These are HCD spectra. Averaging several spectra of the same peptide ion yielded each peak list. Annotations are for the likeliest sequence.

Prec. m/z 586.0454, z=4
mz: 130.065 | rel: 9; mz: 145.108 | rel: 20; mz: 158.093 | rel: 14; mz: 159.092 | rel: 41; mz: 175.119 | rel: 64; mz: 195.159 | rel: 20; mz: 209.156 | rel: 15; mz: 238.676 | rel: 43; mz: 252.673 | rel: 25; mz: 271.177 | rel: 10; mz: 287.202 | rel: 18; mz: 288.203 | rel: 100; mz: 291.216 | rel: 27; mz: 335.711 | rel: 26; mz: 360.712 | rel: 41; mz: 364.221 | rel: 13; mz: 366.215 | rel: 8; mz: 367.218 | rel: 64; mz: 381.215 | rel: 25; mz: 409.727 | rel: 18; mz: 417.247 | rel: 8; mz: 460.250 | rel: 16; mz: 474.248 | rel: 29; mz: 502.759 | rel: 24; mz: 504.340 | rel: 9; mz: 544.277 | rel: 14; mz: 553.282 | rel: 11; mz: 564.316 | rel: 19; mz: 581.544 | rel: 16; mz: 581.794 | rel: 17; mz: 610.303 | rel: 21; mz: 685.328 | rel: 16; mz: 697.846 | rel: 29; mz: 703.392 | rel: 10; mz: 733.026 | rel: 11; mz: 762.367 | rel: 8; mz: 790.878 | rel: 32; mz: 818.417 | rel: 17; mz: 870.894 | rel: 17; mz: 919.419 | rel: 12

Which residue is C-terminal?
Arginine, written R.

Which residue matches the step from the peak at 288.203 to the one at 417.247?
Gap 129.044: glutamate (E), residue mass 129.043.

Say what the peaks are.
145.108 (intact tag) | 158.093 (y(1)-NH3) | 159.092 (immonium W) | 175.119 (y(1)) | 209.156 (b(1)++) | 252.673 (b(2)++) | 271.177 (y(2)-NH3) | 288.203 (y(2)) | 360.712 (y(5)++) | 381.215 (b(4)++) | 409.727 (b(5)++) | 417.247 (y(3)) | 474.248 (b(6)++) | 502.759 (b(7)++) | 504.340 (b(2)) | 544.277 (b(8)-H2O++) | 553.282 (b(8)++) | 564.316 (y(4)) | 581.544 (precursor-H2O++++) | 581.794 (precursor-NH3++++) | 610.303 (b(9)++) | 685.328 (b(15)+++) | 697.846 (y(11)++) | 703.392 (y(5)-NH3) | 762.367 (y(12)++) | 790.878 (y(13)++) | 870.894 (y(14)++) | 919.419 (y(15)++)

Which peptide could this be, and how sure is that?
(+144.10)-K(+144.10)SPC(+57.02)GEGTNTWDRFELR - 0.99

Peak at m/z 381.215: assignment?
Ion b(4)++ is the peak at m/z 381.215: the first 4 residues (KSPC), charge 2+.

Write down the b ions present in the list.
b1, b2, b4, b5, b6, b7, b8, b9 and b15.